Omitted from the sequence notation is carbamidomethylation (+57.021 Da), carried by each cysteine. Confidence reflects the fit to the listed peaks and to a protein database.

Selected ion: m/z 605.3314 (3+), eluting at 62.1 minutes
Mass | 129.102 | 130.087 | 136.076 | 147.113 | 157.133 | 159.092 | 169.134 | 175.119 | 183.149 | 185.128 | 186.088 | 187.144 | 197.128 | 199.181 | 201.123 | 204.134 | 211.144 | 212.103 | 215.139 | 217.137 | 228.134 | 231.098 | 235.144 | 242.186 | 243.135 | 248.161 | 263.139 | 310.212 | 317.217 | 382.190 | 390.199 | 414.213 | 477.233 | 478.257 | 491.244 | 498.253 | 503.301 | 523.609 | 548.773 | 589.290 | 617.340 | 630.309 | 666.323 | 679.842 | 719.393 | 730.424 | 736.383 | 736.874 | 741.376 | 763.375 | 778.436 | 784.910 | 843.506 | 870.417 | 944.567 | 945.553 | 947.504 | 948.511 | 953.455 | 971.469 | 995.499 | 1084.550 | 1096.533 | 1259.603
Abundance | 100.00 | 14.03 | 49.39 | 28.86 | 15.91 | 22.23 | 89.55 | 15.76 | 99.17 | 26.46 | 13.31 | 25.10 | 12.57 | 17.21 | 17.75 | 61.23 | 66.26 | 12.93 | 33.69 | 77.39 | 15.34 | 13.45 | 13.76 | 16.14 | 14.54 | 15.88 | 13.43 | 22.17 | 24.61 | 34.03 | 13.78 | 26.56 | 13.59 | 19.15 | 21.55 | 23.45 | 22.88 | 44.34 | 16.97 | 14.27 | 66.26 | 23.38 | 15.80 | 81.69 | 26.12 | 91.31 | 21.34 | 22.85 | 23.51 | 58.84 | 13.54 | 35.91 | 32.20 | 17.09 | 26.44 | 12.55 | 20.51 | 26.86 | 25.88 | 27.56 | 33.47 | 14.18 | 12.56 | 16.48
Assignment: LKGPEDTETLLNWLGK (confidence 90%)
Modified residues: none; Formula: C82H132N20O26; Monoisotopic mass: 1812.9622 Da; Precursor mass error: +5.6 ppm; Bonds covered: 10 of 15; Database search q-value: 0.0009; Source protein: Lysosomal Pro-X carboxypeptidase (PSYICH_LOCUS10000, A0A9P0CWU0); Residues: 258-273; Taxon: Psylliodes chrysocephalus; Precursor neutral mass: 1812.972 Da
Marked peaks: 129.102 = y1-18 | 130.087 = y1-17 | 147.113 = y1 | 159.092 = imm(W) | 204.134 = y2 | 242.186 = b2 | 317.217 = y3 | 414.213 = int. LNW | 477.233 = b9-18(2+) | 503.301 = y4 | 617.340 = y5 | 730.424 = y6 | 741.376 = b7 | 843.506 = y7 | 870.417 = b8 | 953.455 = b9-18 | 971.469 = b9 | 1084.550 = b10

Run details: The analysed material came from Psylliodes chrysocephalus. Conditions of this sample: material: whole body, adult females (pool of 4). The digest was prepared with trypsin. The fragmentation method was HCD, and the measurements were made on Q Exactive.